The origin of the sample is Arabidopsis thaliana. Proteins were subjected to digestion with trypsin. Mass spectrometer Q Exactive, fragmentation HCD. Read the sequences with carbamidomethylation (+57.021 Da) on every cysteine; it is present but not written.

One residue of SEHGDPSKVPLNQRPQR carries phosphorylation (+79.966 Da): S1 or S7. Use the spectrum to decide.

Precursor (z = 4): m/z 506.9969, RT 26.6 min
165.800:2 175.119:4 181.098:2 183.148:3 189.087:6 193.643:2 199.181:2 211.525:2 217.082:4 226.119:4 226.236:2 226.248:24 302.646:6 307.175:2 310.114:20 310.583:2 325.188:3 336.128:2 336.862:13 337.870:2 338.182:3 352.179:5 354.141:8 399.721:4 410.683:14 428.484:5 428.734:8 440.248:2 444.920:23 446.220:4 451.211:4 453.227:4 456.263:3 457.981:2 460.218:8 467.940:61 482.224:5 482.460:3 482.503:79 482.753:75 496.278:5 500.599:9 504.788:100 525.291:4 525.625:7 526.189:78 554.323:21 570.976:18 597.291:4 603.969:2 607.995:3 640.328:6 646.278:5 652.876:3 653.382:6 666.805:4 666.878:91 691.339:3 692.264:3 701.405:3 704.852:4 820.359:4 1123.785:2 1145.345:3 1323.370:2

SEHGDPS[Phospho]KVPLNQRPQR, with S7 as the site. Looking at b3 at 354.141, y12+++ at 500.599 and b5 at 526.189, the match is with S7, not with S1.

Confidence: confident
What each peak is: 175.12 -> y1, 189.09 -> a2, 217.08 -> b2, 226.12 -> internal-PQ, 310.11 -> internal-HGD, 325.19 -> internal-PLN, 336.13 -> b3-H2O, 336.86 -> y8+++, 354.14 -> b3, 399.72 -> y6++, 410.68 -> b8-H3PO4++, 456.26 -> y7++, 460.22 -> b9-H3PO4++, 482.50 -> precursor-H3PO4++++, 482.75 -> precursor-H3PO4++++ iso1, 496.28 -> y8-NH3++, 500.60 -> y12+++, 504.79 -> y8++, 526.19 -> b5, 554.32 -> y9++, 652.88 -> y11-H3PO4++, 692.26 -> b7-H3PO4, 701.41 -> y12-H3PO4++, 820.36 -> b8-H3PO4